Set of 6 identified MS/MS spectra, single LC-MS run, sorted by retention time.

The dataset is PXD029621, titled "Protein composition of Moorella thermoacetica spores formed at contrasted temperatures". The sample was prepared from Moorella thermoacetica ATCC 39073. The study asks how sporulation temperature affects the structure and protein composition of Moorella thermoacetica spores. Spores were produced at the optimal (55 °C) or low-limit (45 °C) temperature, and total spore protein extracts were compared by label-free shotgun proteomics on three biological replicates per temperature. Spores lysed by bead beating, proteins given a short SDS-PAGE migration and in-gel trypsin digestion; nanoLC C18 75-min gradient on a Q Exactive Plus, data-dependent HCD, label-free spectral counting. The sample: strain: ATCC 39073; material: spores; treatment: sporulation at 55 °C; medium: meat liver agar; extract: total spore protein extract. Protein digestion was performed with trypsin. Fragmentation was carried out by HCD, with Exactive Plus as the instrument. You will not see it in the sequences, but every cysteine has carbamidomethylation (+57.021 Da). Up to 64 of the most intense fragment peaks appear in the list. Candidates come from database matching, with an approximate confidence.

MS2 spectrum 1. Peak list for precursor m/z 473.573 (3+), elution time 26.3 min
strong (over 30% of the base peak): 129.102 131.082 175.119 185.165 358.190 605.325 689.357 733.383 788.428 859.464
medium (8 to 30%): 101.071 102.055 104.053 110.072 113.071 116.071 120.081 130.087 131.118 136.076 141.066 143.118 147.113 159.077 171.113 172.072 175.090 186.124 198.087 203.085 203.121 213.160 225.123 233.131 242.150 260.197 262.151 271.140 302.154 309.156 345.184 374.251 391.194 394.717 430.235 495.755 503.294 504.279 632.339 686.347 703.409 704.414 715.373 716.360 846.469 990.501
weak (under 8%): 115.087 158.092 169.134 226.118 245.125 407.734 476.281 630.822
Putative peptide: GTGNVMAVGEEAKR
Posterior probability: 0.99
Other candidates: none found
Monoisotopic mass: 1417.6984 Da
Backbone bonds with an ion: 9 of 13
Precursor neutral mass: 1417.697 Da
Fragment matches: {"175.119": "y1 +R", "374.251": "y3 +AK", "503.294": "y4 +E", "632.339": "y5 +E", "689.357": "y6 +G", "345.184": "y6++", "788.428": "y7 +V", "394.717": "y7++", "859.464": "y8 +A", "430.235": "y8++", "990.501": "y9 +M", "495.755": "y9++", "630.822": "y12++ +GNV", "159.077": "b2 +GT", "158.092": "y1-NH3", "141.066": "b2-H2O", "198.087": "b3-H2O", "131.082": "a2", "271.140": "internal GNV", "302.154": "internal VMA", "102.055": "immonium E", "104.053": "immonium M"}

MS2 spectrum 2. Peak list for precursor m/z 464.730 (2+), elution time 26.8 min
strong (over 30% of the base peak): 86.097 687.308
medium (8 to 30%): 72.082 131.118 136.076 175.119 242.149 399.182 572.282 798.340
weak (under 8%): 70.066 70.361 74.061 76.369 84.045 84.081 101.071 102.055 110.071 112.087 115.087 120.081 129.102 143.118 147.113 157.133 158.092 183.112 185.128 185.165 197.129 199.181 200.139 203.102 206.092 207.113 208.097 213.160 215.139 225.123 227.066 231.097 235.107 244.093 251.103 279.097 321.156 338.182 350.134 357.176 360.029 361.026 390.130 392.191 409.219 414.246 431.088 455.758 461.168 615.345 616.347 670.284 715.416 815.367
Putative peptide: LQDYAYR
Posterior probability: 0.99
Other candidates: none found
Monoisotopic mass: 927.4450 Da
Backbone bonds with an ion: 6 of 6
Precursor neutral mass: 927.445 Da
Fragment matches: {"175.119": "y1 +R", "338.182": "y2 +Y", "409.219": "y3 +A", "572.282": "y4 +Y", "687.308": "y5 +D", "815.367": "y6 +Q", "242.149": "b2 +LQ", "357.176": "b3 +D", "158.092": "y1-NH3", "321.156": "y2-NH3", "392.191": "y3-NH3", "670.284": "y5-NH3", "798.340": "y6-NH3", "399.182": "y6-H2O++", "225.123": "b2-NH3", "207.113": "internal YA-CO", "235.107": "internal YA", "244.093": "internal QD", "251.103": "internal DY-CO", "279.097": "internal DY", "350.134": "internal DYA", "84.045": "immonium Q-NH3", "86.097": "immonium L/I", "101.071": "immonium Q", "112.087": "immonium R-NH3", "136.076": "immonium Y"}

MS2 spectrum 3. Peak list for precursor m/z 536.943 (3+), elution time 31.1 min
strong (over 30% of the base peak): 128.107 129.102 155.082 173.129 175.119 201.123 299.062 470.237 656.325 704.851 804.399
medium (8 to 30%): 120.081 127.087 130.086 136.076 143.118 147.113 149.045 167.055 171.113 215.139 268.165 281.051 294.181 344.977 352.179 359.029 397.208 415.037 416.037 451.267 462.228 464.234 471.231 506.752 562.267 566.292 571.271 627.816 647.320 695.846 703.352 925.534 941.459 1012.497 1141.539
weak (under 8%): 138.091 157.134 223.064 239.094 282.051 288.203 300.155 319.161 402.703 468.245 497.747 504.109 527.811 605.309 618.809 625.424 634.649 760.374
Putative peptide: VTPGIEAHTHDYIR
Posterior probability: 0.99
Other candidates: none found
Monoisotopic mass: 1607.8056 Da
Backbone bonds with an ion: 12 of 13
Precursor neutral mass: 1607.807 Da
Fragment matches: {"175.119": "y1 +R", "288.203": "y2 +I", "451.267": "y3 +Y", "566.292": "y4 +D", "703.352": "y5 +H", "352.179": "y5++", "804.399": "y6 +T", "402.703": "y6++", "941.459": "y7 +H", "471.231": "y7++", "1012.497": "y8 +A", "506.752": "y8++", "1141.539": "y9 +E", "571.271": "y9++", "627.816": "y10++ +I", "656.325": "y11++ +G", "704.851": "y12++ +P", "470.237": "y12+++", "201.123": "b2 +VT", "462.228": "y7-H2O++", "497.747": "y8-H2O++", "562.267": "y9-H2O++", "618.809": "y10-H2O++", "647.320": "y11-H2O++", "695.846": "y12-H2O++", "173.129": "a2", "127.087": "internal PG-CO", "143.118": "internal GI-CO", "155.082": "internal PG", "171.113": "internal GI", "268.165": "internal PGI", "300.155": "internal GIE", "397.208": "internal PGIE", "468.245": "internal PGIEA", "605.309": "internal PGIEAH", "136.076": "immonium Y"}

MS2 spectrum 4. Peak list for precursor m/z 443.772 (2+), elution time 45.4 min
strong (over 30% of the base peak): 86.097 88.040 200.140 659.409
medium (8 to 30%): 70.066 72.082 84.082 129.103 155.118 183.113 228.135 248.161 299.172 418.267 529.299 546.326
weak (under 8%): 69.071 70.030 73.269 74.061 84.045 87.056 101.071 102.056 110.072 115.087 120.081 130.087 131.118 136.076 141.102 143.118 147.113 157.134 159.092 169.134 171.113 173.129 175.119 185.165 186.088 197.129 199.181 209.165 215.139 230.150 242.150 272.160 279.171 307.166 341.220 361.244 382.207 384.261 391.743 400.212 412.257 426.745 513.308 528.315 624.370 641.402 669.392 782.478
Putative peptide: NILQGLTK
Posterior probability: 0.99
Other candidates: none found
Monoisotopic mass: 885.5284 Da
Backbone bonds with an ion: 6 of 7
Protein: DNA methylase N-4/N-6 (Moth_0639, Q2RKS2)
Precursor neutral mass: 885.529 Da
Fragment matches: {"147.113": "y1 +K", "248.161": "y2 +T", "361.244": "y3 +L", "418.267": "y4 +G", "546.326": "y5 +Q", "659.409": "y6 +L", "228.135": "b2 +NI", "341.220": "b3 +L", "129.103": "y1-H2O", "130.087": "y1-NH3", "230.150": "y2-H2O", "528.315": "y5-H2O", "529.299": "y5-NH3", "641.402": "y6-H2O", "87.056": "a1", "200.140": "a2", "143.118": "internal GL-CO", "171.113": "internal GL", "186.088": "internal QG", "197.129": "internal LT-H2O", "215.139": "internal LT", "242.150": "internal LQ", "272.160": "internal GLT", "299.172": "internal LQG", "412.257": "internal ILQG", "74.061": "immonium T", "84.045": "immonium Q-NH3", "84.082": "immonium K-NH3", "86.097": "immonium L/I", "101.071": "immonium Q"}

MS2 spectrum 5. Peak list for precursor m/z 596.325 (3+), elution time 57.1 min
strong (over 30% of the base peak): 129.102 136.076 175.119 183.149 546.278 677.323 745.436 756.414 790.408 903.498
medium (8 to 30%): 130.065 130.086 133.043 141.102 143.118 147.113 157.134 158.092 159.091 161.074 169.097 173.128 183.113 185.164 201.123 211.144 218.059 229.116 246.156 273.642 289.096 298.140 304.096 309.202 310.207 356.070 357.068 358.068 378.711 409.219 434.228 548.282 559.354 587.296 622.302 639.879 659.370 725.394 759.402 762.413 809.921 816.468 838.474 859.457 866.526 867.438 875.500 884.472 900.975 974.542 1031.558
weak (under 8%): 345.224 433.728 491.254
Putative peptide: RLYDELLQPLHYAR
Posterior probability: 0.99
Other candidates: none found
Monoisotopic mass: 1785.9526 Da
Backbone bonds with an ion: 9 of 13
Precursor neutral mass: 1785.953 Da
Fragment matches: {"175.119": "y1 +R", "246.156": "y2 +A", "409.219": "y3 +Y", "546.278": "y4 +H", "273.642": "y4++", "756.414": "y6 +PL", "378.711": "y6++", "884.472": "y7 +Q", "548.282": "b4", "677.323": "b5 +E", "790.408": "b6 +L", "903.498": "b7 +L", "1031.558": "b8 +Q", "158.092": "y1-NH3", "867.438": "y7-NH3", "434.228": "y7-NH3++", "762.413": "a6", "875.500": "a7", "183.149": "internal PL-CO", "211.144": "internal PL", "136.076": "immonium Y"}

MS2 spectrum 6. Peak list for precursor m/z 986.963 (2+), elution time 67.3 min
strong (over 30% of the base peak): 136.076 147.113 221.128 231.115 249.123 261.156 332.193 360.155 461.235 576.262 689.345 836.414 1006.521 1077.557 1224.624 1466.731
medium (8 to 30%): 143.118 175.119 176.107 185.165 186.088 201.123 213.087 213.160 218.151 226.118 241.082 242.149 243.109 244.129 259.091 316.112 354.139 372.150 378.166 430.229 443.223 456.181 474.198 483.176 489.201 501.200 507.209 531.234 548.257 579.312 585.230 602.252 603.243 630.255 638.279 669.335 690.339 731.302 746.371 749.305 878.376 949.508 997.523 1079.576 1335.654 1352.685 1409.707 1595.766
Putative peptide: FTEEGGQFAGLFIDEANK
Posterior probability: 0.90
Other candidates: none found
Monoisotopic mass: 1971.9214 Da
Backbone bonds with an ion: 15 of 17
Precursor neutral mass: 1971.911 Da
Fragment matches: {"147.113": "y1 +K", "261.156": "y2 +N", "332.193": "y3 +A", "461.235": "y4 +E", "576.262": "y5 +D", "689.345": "y6 +I", "836.414": "y7 +F", "1006.521": "y9 +GL", "1077.557": "y10 +A", "1224.624": "y11 +F", "1352.685": "y12 +Q", "1409.707": "y13 +G", "1466.731": "y14 +G", "1595.766": "y15 +E", "249.123": "b2 +FT", "378.166": "b3 +E", "507.209": "b4 +E", "749.305": "b7 +GGQ", "244.129": "y2-NH3", "443.223": "y4-H2O", "1335.654": "y12-NH3", "231.115": "b2-H2O", "360.155": "b3-H2O", "489.201": "b4-H2O", "603.243": "b6-H2O", "731.302": "b7-H2O", "221.128": "a2", "186.088": "internal GQ", "241.082": "internal EE-H2O", "242.149": "internal AGL", "243.109": "internal GGQ", "259.091": "internal EE", "316.112": "internal EEG", "372.150": "internal EGGQ"}